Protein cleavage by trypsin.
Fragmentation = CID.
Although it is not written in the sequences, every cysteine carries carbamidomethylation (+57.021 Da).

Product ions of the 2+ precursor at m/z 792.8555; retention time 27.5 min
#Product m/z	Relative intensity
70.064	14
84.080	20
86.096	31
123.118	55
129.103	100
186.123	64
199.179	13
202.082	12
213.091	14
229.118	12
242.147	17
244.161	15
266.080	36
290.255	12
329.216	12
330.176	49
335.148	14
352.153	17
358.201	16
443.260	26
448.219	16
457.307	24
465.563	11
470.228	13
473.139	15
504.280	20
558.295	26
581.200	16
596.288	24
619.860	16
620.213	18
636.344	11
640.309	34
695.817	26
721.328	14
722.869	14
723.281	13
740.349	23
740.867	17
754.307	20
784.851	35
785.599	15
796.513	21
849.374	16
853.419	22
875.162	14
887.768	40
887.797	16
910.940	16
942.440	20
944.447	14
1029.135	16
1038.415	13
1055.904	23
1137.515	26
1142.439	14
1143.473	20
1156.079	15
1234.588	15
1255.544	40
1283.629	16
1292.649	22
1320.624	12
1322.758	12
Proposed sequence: unidentified